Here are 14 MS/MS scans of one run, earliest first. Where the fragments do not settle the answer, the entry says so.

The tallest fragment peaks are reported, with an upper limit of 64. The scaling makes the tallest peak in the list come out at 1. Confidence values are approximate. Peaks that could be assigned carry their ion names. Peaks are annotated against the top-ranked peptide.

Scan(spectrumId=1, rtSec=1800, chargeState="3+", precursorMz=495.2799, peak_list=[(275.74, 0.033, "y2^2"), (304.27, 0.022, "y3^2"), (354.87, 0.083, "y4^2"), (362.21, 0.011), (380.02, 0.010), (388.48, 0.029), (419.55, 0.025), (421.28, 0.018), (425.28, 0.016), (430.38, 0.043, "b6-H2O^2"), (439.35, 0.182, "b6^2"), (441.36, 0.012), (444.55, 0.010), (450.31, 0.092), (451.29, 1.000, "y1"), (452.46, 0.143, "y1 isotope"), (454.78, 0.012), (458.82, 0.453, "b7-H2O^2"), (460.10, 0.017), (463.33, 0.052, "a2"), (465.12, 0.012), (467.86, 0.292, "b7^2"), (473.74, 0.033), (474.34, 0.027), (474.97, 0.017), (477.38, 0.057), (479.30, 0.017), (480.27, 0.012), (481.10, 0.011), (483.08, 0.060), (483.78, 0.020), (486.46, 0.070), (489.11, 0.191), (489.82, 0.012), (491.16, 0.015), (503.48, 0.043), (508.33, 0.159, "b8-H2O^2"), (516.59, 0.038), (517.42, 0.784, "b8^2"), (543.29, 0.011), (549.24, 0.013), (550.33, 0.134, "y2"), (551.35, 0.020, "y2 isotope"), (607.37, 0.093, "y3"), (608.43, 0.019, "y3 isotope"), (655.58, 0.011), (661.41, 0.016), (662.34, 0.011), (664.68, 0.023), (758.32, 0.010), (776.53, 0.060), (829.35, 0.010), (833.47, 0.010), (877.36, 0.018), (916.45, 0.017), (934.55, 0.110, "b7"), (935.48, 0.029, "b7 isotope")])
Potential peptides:
1) (tmtpro)-GEP(ox)GDTGVK(tmtpro) [0.70]

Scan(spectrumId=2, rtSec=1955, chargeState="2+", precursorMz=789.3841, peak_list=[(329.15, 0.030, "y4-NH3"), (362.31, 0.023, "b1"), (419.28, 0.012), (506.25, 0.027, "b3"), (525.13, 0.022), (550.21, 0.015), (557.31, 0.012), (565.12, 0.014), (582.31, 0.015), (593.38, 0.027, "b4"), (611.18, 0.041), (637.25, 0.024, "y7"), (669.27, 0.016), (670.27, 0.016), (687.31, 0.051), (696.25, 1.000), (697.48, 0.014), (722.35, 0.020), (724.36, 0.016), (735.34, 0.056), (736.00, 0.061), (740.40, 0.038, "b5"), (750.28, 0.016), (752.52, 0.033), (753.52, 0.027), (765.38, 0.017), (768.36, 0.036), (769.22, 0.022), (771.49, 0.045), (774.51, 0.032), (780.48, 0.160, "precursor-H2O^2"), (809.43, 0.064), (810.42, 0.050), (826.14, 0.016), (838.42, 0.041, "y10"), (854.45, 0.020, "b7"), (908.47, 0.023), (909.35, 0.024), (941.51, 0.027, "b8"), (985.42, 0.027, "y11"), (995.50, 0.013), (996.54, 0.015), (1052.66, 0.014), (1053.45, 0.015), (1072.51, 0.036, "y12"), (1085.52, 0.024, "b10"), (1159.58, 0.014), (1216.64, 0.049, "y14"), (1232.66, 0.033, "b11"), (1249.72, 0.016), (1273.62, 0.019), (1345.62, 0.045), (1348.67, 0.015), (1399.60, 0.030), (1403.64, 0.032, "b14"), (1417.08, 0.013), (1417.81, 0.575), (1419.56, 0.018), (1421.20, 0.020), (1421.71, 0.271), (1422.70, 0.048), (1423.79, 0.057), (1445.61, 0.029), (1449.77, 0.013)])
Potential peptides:
1) (tmtpro)-GGSSFGGSSGFGGGR [0.90]
Intensity explained: 17% | Protein's organism: Mus musculus

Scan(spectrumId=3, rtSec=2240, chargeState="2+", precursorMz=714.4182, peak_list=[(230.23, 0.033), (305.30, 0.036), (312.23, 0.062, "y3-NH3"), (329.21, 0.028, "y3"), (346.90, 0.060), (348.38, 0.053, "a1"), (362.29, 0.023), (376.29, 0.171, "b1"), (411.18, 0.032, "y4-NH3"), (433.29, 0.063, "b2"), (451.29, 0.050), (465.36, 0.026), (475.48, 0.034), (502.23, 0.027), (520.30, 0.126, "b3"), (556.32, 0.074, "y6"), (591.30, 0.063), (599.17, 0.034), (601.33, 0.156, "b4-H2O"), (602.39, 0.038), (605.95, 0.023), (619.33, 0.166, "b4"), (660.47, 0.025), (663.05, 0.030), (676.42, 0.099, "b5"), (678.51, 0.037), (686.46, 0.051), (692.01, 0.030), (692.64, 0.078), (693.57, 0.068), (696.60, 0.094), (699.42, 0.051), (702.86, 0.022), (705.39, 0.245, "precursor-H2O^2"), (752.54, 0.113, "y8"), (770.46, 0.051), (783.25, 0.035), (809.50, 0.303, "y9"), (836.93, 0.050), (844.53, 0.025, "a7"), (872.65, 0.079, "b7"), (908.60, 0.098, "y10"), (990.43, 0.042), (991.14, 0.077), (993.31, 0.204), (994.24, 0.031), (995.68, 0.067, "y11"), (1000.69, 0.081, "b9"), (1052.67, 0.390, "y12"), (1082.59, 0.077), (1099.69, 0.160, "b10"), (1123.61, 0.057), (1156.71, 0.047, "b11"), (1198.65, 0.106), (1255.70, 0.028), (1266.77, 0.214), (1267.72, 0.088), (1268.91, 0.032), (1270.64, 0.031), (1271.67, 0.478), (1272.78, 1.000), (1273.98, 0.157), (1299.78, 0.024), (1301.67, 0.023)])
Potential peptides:
1) (tmtpro)-AGSVGPVGAVGPR [0.99]
Intensity explained: 41% | Protein's organism: Mus musculus

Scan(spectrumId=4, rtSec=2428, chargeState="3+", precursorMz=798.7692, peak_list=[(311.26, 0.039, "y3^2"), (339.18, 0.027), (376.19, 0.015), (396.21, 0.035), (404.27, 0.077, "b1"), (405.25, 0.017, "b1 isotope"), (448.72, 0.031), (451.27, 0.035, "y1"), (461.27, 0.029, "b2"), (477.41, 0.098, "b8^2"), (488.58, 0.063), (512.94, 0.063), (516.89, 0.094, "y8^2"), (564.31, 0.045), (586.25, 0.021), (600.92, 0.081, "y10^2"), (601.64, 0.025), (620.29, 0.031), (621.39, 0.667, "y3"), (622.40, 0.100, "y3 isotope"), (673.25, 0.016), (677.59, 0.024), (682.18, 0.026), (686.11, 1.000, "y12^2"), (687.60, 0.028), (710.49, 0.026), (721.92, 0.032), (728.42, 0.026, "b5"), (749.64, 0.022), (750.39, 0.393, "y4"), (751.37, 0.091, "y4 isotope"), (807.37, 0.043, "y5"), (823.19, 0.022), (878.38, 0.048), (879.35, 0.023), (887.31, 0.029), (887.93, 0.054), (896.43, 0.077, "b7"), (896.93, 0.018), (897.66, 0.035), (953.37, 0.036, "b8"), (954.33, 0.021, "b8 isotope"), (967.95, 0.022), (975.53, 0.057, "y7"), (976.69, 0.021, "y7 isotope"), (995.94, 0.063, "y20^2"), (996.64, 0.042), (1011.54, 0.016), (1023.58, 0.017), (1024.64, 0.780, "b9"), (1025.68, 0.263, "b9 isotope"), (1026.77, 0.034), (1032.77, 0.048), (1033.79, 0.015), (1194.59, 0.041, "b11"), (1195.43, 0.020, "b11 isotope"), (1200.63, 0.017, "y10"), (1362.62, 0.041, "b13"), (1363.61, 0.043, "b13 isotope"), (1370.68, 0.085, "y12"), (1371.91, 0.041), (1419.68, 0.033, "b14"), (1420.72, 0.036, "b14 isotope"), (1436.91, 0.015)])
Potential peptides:
1) (tmtpro)-VGPP(ox)GPAGAP(ox)GPAGPAGEP(ox)GK(tmtpro) [0.70]

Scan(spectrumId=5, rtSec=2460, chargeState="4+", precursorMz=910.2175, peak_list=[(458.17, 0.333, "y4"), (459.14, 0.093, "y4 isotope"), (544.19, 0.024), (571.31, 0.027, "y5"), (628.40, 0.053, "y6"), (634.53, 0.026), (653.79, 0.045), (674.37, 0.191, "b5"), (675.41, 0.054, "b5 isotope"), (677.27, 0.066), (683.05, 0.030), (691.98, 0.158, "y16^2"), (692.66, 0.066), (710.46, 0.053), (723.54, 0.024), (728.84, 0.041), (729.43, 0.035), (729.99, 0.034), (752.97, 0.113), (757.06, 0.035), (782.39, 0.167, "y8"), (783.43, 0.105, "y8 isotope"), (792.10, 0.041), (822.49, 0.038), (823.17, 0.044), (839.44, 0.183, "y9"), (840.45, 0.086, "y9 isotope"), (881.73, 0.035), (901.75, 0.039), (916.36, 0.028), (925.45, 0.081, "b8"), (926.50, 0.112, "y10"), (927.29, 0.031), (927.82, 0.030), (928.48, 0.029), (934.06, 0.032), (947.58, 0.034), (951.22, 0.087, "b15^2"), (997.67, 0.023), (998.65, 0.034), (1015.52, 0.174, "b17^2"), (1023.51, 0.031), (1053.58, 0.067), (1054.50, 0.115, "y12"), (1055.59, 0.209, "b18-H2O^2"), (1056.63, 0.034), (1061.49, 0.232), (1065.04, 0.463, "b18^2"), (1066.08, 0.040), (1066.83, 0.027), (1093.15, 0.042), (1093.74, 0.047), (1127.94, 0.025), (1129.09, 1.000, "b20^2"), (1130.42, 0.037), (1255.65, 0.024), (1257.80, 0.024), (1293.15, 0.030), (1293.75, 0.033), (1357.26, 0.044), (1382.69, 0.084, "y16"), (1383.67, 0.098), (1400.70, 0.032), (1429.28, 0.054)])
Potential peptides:
1) (tmtpro)-GPSGAPGPDGNK(tmtpro)GEAGAVGAP(ox)GSAGASGPGGLPGER [0.70]

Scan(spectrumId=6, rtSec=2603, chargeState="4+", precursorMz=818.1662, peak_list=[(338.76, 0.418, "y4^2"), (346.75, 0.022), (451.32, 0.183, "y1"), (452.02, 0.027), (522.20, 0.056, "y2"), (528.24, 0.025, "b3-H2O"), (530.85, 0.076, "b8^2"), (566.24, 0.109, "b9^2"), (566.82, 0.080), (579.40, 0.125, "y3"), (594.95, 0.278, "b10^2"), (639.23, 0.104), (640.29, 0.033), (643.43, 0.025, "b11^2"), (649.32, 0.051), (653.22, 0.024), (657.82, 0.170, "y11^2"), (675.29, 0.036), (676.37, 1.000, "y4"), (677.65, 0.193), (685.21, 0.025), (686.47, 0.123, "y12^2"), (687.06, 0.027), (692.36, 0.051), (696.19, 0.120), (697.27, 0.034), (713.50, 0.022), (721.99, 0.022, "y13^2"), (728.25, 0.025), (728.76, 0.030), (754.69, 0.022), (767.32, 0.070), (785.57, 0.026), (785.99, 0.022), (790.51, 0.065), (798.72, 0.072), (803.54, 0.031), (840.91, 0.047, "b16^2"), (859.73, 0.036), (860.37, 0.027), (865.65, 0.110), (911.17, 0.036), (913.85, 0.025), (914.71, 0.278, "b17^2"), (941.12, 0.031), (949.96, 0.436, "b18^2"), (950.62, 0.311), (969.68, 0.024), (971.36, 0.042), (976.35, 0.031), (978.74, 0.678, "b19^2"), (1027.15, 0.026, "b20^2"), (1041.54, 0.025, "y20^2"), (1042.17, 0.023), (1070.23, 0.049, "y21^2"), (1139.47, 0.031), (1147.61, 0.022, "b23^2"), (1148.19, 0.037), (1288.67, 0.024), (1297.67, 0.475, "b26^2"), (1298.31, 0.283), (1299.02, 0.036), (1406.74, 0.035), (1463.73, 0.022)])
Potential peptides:
1) (tmtpro)-GAP(ox)GDRGEAGPP(ox)GPAGFAGPP(ox)GADGQPGAK(tmtpro) [0.65]

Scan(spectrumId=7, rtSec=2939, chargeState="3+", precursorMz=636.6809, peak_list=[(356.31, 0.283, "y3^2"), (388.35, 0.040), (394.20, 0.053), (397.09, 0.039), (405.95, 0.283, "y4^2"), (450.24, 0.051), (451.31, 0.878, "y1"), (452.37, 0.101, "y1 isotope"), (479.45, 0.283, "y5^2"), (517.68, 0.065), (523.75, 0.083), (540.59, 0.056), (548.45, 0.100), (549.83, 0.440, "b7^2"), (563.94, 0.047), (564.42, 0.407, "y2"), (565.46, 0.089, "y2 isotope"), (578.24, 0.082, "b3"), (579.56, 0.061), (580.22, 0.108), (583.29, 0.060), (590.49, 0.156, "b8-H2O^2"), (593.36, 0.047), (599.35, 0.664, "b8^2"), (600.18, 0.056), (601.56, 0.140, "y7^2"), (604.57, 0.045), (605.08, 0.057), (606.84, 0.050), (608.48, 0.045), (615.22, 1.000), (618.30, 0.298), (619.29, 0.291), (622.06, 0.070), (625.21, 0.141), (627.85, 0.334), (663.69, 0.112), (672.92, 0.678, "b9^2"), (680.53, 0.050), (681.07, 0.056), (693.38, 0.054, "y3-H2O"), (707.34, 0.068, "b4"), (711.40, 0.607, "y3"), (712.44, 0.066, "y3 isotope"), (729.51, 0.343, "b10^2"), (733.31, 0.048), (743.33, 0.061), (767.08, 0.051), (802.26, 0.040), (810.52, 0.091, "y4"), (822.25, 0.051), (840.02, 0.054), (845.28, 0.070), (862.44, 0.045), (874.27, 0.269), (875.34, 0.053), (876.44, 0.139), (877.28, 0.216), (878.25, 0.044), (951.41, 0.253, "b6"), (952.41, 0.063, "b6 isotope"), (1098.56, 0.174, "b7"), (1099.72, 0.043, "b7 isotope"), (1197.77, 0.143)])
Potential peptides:
1) (tmtpro)-TTAEN(deam)EFVM(ox)LK(tmtpro) [0.98]
Intensity explained: 57%

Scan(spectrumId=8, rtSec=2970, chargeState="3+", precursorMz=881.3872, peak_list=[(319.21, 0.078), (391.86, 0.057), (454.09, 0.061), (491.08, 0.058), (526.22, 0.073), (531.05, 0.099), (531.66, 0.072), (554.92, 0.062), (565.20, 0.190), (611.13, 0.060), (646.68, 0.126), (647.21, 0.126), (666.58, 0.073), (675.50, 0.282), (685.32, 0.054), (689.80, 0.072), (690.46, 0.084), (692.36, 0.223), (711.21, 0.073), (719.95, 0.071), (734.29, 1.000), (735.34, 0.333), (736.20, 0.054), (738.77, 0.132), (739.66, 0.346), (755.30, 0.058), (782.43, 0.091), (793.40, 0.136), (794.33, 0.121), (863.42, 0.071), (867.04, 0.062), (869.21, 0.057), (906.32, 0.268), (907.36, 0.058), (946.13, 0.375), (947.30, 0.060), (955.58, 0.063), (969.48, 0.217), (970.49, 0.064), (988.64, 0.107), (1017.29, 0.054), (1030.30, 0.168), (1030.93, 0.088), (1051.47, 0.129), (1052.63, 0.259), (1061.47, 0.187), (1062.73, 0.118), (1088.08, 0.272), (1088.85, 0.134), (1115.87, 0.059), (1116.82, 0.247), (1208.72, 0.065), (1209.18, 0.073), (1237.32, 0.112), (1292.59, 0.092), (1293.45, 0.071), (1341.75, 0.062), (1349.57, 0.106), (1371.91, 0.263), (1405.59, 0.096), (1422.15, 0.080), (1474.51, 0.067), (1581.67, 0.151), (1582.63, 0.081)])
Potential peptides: unknown

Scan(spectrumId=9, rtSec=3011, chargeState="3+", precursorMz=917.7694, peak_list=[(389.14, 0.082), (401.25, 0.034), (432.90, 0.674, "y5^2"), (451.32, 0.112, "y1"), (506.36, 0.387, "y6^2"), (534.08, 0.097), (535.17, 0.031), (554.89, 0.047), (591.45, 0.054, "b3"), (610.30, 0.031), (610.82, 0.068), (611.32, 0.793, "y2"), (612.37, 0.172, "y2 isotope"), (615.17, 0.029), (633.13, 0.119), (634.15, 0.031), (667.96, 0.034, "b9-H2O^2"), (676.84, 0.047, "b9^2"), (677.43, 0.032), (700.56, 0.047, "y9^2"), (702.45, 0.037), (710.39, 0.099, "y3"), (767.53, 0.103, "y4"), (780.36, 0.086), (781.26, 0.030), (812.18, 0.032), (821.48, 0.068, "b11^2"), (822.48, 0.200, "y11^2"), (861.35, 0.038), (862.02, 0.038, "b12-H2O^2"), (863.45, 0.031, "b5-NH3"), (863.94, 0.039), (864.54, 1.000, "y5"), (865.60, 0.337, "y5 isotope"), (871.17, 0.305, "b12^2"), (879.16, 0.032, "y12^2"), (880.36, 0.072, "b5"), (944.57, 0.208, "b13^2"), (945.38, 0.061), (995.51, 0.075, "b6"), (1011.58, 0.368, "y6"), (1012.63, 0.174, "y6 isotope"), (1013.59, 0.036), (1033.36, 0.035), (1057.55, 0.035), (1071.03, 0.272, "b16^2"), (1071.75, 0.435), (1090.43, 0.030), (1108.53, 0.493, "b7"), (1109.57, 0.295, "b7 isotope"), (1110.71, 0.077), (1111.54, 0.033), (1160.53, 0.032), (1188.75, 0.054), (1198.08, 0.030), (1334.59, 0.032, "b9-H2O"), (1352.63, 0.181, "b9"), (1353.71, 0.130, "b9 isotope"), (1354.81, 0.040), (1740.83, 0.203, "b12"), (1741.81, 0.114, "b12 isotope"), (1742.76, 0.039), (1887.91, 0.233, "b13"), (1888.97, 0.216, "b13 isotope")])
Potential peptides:
1) (tmtpro)-GTQC(cam)EDIN(deam)EC(cam)EVFPGVC(cam)K(tmtpro) [0.98]
Intensity explained: 81% | Protein's organism: Mus musculus

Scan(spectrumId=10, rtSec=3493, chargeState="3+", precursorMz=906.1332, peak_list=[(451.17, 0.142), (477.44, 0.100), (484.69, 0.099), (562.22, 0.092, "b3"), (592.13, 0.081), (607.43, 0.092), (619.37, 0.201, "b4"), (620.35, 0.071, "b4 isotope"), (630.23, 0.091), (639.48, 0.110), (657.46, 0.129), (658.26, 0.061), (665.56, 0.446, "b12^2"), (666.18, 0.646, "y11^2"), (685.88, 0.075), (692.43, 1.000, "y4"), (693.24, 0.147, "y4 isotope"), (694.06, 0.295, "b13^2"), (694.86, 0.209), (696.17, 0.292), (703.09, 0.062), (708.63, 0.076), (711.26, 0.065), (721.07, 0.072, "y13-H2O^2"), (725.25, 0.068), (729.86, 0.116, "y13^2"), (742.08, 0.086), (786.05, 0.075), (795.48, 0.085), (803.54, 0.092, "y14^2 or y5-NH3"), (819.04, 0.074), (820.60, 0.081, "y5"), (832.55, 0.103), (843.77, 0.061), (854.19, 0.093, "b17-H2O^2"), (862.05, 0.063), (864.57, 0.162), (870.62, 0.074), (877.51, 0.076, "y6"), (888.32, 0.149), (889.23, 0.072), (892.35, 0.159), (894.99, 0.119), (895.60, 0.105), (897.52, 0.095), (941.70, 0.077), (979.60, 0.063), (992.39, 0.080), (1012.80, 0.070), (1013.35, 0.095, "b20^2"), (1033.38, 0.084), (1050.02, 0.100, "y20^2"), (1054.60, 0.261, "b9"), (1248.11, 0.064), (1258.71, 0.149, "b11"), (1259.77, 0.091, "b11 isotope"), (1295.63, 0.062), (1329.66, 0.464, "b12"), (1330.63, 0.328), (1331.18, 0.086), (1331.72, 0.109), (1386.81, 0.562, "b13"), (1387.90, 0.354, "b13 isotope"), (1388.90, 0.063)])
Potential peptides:
1) (tmtpro)-GEAGPP(ox)GPAGFAGPP(ox)GADGQP(ox)GAK(tmtpro) [0.55]
2) (tmtpro)-GEAGPPGP(ox)AGFAGPP(ox)GADGQP(ox)GAK(tmtpro) [0.15]
The fragments leave the site open.

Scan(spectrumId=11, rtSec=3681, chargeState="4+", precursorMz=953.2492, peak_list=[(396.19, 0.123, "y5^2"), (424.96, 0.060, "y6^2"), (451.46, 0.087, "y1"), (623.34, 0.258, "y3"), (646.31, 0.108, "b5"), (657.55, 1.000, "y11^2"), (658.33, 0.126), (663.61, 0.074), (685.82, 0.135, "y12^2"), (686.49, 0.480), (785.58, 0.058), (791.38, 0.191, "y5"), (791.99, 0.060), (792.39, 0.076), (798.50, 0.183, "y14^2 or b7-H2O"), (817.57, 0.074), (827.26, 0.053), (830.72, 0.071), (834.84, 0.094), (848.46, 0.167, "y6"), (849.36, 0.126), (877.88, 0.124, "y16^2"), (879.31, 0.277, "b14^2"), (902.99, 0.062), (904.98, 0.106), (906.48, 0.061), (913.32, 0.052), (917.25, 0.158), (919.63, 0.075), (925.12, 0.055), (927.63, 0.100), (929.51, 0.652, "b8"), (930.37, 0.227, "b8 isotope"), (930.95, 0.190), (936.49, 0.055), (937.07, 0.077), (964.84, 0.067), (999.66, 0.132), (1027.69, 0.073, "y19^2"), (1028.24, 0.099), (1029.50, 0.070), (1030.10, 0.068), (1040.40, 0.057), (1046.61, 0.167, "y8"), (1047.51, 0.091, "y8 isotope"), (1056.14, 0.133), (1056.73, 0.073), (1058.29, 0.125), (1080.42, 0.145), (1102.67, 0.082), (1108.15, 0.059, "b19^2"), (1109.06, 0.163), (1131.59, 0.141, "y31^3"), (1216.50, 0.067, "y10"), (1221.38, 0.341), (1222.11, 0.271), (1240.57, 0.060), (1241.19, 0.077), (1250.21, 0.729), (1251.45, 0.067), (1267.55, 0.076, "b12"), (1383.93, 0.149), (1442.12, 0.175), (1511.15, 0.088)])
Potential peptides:
1) (tmtpro)-GGP(ox)GGP(ox)GLP(ox)GPAGK(tmtpro)NGETGPQGPP(ox)GPTGPAGDK(tmtpro) [0.60]

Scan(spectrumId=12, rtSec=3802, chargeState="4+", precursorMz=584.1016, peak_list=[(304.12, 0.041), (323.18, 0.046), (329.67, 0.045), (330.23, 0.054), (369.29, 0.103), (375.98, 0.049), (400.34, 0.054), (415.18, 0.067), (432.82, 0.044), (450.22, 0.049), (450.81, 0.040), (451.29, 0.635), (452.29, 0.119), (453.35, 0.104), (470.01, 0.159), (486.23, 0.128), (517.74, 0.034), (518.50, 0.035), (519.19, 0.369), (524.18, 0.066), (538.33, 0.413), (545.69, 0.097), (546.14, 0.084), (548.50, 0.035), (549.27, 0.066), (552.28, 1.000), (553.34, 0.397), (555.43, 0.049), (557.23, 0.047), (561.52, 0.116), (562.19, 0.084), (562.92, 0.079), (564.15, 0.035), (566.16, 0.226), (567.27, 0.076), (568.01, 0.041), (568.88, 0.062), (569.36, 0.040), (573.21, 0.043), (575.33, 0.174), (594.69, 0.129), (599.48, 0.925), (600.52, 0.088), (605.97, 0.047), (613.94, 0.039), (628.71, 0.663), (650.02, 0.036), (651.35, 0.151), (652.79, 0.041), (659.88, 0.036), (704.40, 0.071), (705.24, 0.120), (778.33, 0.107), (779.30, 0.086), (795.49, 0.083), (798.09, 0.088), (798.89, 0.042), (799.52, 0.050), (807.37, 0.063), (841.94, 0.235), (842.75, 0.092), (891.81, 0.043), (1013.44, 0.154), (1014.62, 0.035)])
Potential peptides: unidentified

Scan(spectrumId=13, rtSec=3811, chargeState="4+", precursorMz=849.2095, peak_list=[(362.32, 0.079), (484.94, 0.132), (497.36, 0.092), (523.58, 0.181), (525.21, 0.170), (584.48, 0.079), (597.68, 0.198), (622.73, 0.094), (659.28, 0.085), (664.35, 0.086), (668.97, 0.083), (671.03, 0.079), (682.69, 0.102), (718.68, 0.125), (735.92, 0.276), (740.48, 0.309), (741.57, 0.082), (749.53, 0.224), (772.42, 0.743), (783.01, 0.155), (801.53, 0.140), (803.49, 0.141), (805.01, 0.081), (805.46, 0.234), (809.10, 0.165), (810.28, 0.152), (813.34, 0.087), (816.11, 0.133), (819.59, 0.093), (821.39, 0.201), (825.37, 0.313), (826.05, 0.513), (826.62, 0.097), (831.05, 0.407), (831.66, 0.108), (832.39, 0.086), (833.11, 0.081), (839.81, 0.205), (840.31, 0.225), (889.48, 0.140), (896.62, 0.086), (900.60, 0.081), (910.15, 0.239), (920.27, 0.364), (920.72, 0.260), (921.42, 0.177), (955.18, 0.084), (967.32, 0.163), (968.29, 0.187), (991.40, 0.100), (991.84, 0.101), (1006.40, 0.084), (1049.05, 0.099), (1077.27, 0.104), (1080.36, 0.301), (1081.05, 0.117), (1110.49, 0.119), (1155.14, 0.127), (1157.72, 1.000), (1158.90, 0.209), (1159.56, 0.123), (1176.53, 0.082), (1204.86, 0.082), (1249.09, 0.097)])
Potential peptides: unassigned

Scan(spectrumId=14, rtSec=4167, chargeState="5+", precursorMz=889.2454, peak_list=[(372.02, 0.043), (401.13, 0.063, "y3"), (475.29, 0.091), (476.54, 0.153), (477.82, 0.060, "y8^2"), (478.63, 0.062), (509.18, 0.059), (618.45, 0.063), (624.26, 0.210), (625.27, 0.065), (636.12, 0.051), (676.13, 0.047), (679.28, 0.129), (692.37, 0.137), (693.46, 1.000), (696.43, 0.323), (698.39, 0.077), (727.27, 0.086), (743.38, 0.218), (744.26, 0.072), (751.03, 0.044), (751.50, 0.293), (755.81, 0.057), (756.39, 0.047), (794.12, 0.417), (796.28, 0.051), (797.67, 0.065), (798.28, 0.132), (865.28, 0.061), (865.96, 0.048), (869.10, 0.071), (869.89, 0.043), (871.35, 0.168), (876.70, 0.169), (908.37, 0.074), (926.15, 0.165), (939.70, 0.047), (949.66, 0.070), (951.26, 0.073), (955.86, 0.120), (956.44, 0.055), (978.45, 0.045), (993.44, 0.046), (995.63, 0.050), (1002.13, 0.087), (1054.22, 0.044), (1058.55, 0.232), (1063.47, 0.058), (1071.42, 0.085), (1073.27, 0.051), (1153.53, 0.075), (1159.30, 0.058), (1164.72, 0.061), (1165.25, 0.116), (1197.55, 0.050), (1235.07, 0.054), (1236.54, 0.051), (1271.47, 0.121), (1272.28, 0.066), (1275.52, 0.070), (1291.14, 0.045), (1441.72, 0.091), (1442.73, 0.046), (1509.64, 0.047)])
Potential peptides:
1) (tmtpro)-VGPVSAVGVTAAEEEPPSPTEPRTEAPEPTEAPEPTEEPR with an M+1 precursor [0.25]
2) (tmtpro)-DMMVIC(cam)WLC(cam)ERSQEHRGHQTALIEEVGQEYK(tmtpro) with an M+1 precursor [0.10]
More than one peptide fits the precursor and some of the fragments.

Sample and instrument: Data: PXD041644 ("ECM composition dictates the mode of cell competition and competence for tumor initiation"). Organism: Mus musculus. The sample: material: dermis. Cleavage enzyme: trypsin. Run on Orbitrap Fusion Lumos, fragmented with CID. Fragments were measured at unit resolution, so match them within 0.5 m/z.